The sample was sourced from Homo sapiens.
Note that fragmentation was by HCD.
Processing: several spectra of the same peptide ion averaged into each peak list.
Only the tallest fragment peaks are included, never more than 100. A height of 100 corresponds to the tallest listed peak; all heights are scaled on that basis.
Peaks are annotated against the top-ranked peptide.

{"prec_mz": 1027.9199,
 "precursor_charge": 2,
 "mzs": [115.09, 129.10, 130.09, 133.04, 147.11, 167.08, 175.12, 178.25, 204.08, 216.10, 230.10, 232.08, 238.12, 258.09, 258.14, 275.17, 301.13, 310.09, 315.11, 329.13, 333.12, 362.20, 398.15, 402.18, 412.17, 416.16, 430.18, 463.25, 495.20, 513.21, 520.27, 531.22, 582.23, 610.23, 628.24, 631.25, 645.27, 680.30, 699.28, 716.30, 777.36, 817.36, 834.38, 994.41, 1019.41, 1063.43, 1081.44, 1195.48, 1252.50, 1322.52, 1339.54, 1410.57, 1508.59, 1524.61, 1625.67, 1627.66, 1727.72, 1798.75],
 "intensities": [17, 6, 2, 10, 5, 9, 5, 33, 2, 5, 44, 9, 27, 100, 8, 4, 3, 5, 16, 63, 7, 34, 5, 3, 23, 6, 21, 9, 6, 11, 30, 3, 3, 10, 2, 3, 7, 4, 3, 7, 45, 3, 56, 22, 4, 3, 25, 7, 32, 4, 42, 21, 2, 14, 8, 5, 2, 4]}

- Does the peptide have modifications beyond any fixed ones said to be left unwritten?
  Yep: carbamidomethylation on C2, carbamidomethylation on C12 and carbamidomethylation on C15.

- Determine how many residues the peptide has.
  Residue count: 20.

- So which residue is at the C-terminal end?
  K (lysine).

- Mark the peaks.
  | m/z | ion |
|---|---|
| 129.10 | y1-H2O |
| 130.09 | y1-NH3 |
| 133.04 | immonium C(cam) |
| 147.11 | y1 |
| 204.08 | int. C(+57.02)A-CO |
| 216.10 | int. TN |
| 230.10 | a2 |
| 232.08 | int. C(+57.02)A |
| 258.09 | b2 |
| 258.14 | y2-NH3 |
| 275.17 | y2 |
| 301.13 | a3 |
| 315.11 | int. C(+57.02)GP |
| 329.13 | b3 |
| 333.12 | int. C(+57.02)AT |
| 362.20 | y3 |
| 402.18 | a4 |
| 412.17 | b4-H2O |
| 416.16 | int. PC(+57.02)GT |
| 430.18 | b4 |
| 463.25 | y4 |
| 513.21 | b5-H2O |
| 520.27 | y5 |
| 531.22 | b5 |
| 628.24 | b6-NH3 |
| 631.25 | int. PC(+57.02)GTSQ |
| 645.27 | b6 |
| 680.30 | y6 |
| 699.28 | b7-NH3 |
| 716.30 | b7 |
| 777.36 | y7 |
| 834.38 | y8 |
| 994.41 | y9 |
| 1019.41 | prec-NH3 2+ |
| 1063.43 | y10-H2O |
| 1081.44 | y10 |
| 1195.48 | y11 |
| 1252.50 | y12 |
| 1322.52 | y13-NH3 |
| 1339.54 | y13 |
| 1410.57 | y14 |
| 1524.61 | y15 |
| 1625.67 | y16 |

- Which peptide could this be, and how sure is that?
  PC(+57.02)ATTNASGNSC(+57.02)GPC(+57.02)GTSQK
Reliability: 0.99
Other possibilities: none close

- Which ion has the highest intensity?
  m/z 258.09 is labelled b2, which refers to the first 2 residues (PC), charge 1+.

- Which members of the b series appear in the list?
  b2, b3, b4, b5, b6 and b7.

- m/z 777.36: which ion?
  Peak at m/z 777.36, assigned y7: the last 7 residues (PCGTSQK), charge 1+.

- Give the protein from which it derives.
  Keratin, type I cuticular Ha4 (KRT34, O76011), residues 371 to 390.